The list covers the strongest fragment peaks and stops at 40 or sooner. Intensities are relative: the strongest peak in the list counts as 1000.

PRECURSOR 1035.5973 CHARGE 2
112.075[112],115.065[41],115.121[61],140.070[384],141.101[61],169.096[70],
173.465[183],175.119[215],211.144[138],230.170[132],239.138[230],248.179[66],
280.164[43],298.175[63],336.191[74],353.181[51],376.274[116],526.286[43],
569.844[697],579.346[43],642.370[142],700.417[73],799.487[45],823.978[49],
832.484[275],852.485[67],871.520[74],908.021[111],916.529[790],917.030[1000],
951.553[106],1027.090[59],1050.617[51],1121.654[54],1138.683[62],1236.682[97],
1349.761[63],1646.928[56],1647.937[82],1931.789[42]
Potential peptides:
#1 [Acetyl]-PVPAPSLIDAVVARPWLAR | 90%
Formula: C97H156N26O24 | Error: +0.7 ppm | Matched intensity: 86% | Bond coverage: 7 of 18 | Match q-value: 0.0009 | Source protein: Cytochrome b-c1 complex subunit 7 (CTHT_0063540, G0SEF3)
Marked peaks: y1 175.119, y5 642.370, y10 1138.683, y10²⁺ 569.844, y15²⁺ 832.484, y17²⁺ 916.529, b1 140.070, b2 239.138, b3 336.191, y7-NH3 852.485, y8-NH3 951.553, y9-NH3 1050.617, y10-NH3 1121.654, y11-NH3 1236.682, y12-NH3 1349.761, y15-NH3 1646.928, y15-NH3²⁺ 823.978, y17-NH3²⁺ 908.021, a1 112.075, a2 211.144, p-NH3²⁺ 1027.090, int. PA-CO 141.101, int. PA 169.096, int. PSL-H2O 280.164, int. PSL 298.175, int. PAPS 353.181, int. PSLID 526.286, int. PAPSLI 579.346, y17²⁺ iso1 917.030, y15-NH3 iso1 1647.937

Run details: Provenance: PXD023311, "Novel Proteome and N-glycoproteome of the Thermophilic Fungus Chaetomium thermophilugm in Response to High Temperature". This sample is of Thermochaetoides thermophila origin. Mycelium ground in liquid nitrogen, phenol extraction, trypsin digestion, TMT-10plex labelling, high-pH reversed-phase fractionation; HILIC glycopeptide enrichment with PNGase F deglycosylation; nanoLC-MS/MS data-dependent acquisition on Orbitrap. Sample details: strain: CGMCC 3.17990; material: mycelium; medium: CCM medium; time: 3 days growth; temperature: 30, 50 and 55 °C mixed in one TMT set; fraction: 16. Digestion of the proteins employed trypsin. Instrument: Q Exactive Plus (fragmentation by HCD).